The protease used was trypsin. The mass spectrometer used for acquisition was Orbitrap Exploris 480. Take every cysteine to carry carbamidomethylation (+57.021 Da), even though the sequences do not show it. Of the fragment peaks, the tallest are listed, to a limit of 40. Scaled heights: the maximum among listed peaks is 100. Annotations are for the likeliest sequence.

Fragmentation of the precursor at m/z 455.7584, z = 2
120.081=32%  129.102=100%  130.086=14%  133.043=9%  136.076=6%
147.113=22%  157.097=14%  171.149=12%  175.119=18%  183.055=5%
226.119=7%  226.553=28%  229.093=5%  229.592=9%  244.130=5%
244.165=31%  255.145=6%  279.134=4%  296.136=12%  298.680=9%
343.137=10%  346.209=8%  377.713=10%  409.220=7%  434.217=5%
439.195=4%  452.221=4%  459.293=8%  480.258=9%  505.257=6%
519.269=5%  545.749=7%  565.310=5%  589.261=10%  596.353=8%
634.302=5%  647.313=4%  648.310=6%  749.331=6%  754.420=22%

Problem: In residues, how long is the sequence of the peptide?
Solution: 9 residues in total.

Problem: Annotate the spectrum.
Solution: 147.113: y1 +K; 346.209: y3 +AQ; 459.293: y4 +I; 596.353: y5 +H; 298.680: y5++; 754.420: y7 +SA; 377.713: y7++; 157.097: b2 +GV; 244.130: b3 +S; 452.221: b5 +AH; 565.310: b6 +I; 130.086: y1-NH3; 226.119: b3-H2O; 434.217: b5-H2O; 129.102: a2; 296.136: int. SAH; 409.220: int. SAHI

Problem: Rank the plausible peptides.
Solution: GVSAHIAQK
Reliability: 99%

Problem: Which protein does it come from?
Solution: Amidohydrolase (CBS1_01165, A0ABX5QUK1), residues 178 to 186.

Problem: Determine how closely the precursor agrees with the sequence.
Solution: The calculated m/z is 455.7589, so the error is -1.1 ppm.

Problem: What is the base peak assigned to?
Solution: For m/z 129.102, the assignment is a2: the first 2 residues (GV), charge 1+, minus CO.

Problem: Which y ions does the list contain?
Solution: y1, y3, y4, y5 and y7.